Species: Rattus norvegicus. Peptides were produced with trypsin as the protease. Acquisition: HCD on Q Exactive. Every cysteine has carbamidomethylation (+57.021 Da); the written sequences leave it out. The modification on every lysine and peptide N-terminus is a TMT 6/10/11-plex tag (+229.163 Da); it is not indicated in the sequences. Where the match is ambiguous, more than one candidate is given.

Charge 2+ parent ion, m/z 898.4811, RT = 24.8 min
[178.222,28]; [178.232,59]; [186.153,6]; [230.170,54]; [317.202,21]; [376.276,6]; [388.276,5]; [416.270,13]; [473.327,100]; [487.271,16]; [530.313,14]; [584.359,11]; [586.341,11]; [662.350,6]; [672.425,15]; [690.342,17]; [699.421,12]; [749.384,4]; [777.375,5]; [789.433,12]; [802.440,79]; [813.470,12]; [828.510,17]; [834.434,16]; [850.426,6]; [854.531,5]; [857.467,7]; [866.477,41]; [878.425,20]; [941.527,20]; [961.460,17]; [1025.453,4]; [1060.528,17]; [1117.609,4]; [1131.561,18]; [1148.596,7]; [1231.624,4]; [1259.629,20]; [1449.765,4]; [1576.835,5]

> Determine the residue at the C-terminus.
K = lysine.

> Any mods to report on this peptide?
Yes. The peptide carries the following: oxidation on M7.

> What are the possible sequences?
SVNCSTM[Oxidation]VAQPK (confidence 90%)

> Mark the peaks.
230.170 -> whole tag | 317.202 -> b1 | 376.276 -> y1 | 388.276 -> a2 | 416.270 -> b2 | 473.327 -> y2 | 530.313 -> b3 | 584.359 -> y3-NH3 | 662.350 -> a4 | 672.425 -> y4 | 690.342 -> b4 | 749.384 -> a5 | 777.375 -> b5 | 850.426 -> a6 | 854.531 -> y6-CH4SO | 866.477 -> precursor-CH4SO^2 | 878.425 -> b6 | 961.460 -> b7-CH4SO | 1025.453 -> b7 | 1060.528 -> b8-CH4SO | 1131.561 -> b9-CH4SO | 1259.629 -> b10-CH4SO

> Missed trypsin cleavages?
It has none.